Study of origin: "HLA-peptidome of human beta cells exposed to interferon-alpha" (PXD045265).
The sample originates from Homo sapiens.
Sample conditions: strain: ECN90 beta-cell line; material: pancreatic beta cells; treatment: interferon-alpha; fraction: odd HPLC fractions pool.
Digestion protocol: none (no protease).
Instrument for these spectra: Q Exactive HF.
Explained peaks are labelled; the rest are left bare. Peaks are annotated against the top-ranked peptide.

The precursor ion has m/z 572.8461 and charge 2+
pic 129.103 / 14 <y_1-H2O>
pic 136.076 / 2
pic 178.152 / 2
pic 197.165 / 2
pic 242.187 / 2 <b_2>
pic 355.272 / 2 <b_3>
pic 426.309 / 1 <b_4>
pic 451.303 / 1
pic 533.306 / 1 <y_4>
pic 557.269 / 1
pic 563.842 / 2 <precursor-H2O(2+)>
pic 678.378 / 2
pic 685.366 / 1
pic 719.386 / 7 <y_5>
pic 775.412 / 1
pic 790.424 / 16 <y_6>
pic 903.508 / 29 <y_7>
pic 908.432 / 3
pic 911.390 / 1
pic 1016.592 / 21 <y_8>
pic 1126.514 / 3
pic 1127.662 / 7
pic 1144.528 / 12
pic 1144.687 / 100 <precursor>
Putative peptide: KLIAWERTK
Confidence in the match: confident
PTMs: none
Calculated mass: 1143.6764 Da
Mass error: +1.1 ppm
Intensity explained: 84%
Protein match: Serine/threonine-protein kinase RIO2 (RIOK2, Q9BVS4)
Location: 60-68
Taxon: Homo sapiens
Neutral mass: 1143.678 Da
Residues the ladder does not order: E6-K9